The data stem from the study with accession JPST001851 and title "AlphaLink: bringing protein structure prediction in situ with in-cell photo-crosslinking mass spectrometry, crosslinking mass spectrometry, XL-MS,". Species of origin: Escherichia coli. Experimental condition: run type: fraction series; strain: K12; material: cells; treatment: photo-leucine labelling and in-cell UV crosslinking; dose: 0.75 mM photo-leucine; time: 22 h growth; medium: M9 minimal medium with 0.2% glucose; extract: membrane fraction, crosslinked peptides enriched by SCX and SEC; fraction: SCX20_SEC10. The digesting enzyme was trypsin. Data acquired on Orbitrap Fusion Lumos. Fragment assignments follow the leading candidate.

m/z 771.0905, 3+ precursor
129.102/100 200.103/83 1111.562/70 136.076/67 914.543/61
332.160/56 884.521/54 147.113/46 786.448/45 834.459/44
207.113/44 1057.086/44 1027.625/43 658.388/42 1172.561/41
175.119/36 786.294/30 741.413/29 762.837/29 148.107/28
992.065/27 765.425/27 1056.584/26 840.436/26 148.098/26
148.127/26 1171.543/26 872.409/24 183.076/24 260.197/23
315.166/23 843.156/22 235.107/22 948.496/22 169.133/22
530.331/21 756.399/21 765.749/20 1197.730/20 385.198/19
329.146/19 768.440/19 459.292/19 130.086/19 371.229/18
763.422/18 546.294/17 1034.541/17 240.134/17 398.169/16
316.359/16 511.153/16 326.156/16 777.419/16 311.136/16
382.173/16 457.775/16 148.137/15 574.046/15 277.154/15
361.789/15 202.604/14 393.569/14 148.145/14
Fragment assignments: 129.102 y1-H2O, 200.103 b2, 914.543 y8, 884.521 y16 2+, 147.113 y1, 786.448 y7, 1057.086 y19 2+ M+1, 1027.625 y9, 658.388 y6, 992.065 y18 2+, 1056.584 y19 2+, 872.409 b8, 183.076 b2-NH3, 260.197 y2, 530.331 y5, 1197.730 y11, 329.146 b3, 459.292 y4, 130.086 y1-NH3, 371.229 y3-NH3, 763.422 b14 2+, 398.169 b4-H2O, 311.136 b3-H2O, 457.775 y8 2+
Possible peptides: {"AQESQKAELEGIIKQQAAQLK": "99%"}
Modified residues: none | Formula: C99H171N29O34 | Calculated mass: 2310.2543 Da | Precursor mass error: -2.0 ppm | Matched intensity: 45% | Bond coverage: 13 of 20 | Stretches of unproven order: A1-Q2, S4-Q5, K6-E8, L9-E10, G11-I12, A18-Q19